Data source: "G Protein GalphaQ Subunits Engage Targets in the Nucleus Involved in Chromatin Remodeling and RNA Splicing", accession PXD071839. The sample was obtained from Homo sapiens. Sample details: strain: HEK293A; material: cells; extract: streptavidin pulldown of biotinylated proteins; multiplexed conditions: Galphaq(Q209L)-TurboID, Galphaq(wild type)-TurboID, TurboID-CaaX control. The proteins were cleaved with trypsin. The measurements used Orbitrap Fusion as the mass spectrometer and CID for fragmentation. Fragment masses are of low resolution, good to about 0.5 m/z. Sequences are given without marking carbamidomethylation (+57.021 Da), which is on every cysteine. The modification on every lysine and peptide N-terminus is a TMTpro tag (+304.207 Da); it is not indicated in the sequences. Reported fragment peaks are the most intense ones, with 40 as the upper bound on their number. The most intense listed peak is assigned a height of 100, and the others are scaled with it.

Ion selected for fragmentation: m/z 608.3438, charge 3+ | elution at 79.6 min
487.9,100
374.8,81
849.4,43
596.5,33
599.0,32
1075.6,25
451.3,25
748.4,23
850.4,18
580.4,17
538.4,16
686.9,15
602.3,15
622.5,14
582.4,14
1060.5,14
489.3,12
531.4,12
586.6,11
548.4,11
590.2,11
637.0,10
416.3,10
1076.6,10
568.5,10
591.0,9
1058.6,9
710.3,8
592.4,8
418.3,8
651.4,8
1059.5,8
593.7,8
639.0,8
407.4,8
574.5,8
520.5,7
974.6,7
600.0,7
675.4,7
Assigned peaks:
451.3: y1
580.4: y2
651.4: y3
748.4: y4
374.8: y4++
974.6: y6
487.9: y6++
531.4: y7++
489.3: b2
675.4: b4
849.4: b6
1075.6: b8
538.4: b8++
622.5: b10++
686.9: b11++
416.3: b6-H2O++
548.4: a3
850.4: b6 M+1
1076.6: b8 M+1
Likeliest peptide: SPSVSSPEPAEK
Certainty: firm
Modifications: only the fixed ones | Calculated mass: 1821.9969 Da | Precursor error: +6.9 ppm | Share of listed intensity explained: 65% | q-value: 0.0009 | Protein match: Serine/arginine repetitive matrix protein 2 (SRRM2, Q9UQ35) | Residues: 1727-1738 | Residues the ladder does not order: S1-P2, S3-V4, P7-E8